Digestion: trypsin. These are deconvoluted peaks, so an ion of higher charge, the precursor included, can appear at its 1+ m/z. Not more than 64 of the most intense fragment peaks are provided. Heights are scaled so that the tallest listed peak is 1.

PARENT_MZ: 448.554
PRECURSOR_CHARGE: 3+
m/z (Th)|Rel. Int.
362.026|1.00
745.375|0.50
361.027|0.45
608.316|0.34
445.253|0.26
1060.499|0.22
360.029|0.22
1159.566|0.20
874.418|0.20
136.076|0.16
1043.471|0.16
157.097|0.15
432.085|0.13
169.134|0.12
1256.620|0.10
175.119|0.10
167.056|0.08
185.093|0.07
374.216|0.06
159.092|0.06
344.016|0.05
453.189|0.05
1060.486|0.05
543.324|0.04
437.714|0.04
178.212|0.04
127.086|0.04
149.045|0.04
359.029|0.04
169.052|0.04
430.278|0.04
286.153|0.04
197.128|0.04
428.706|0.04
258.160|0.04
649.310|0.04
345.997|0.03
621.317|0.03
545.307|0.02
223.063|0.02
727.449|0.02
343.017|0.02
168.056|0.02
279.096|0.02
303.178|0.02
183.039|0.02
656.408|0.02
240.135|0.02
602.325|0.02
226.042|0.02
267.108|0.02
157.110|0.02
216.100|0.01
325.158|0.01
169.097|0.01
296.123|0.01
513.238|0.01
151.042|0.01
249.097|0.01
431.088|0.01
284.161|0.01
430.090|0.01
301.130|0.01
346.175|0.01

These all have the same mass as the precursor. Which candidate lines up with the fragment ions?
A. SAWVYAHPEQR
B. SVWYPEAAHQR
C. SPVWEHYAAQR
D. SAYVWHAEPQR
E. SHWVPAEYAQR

The answer is SPVWEHYAAQR, option C. Count the b and y ions that match: 3 for A, 3 for B, 13 for C, 3 for D and 4 for E.

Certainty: high
Assigned peaks: 745.375 (y6); 608.316 (y5); 445.253 (y4); 1060.499 (y8); 1159.566 (y9); 874.418 (y7); 136.076 (Imm-Y); 1043.471 (y8-NH3); 157.097 (a2); 169.134 (internal PV-CO); 1256.620 (y10); 175.119 (y1); 185.093 (b2); 374.216 (y3); 159.092 (Imm-W); 453.189 (internal WEH); 437.714 (y7 2+); 286.153 (y2-NH3); 197.128 (internal PV); 428.706 (y7-H2O 2+); 649.310 (internal PVWEH); 303.178 (y2); 267.108 (internal EH); 157.110 (y1-H2O); 249.097 (internal EH-H2O); 284.161 (b3); 301.130 (internal HY)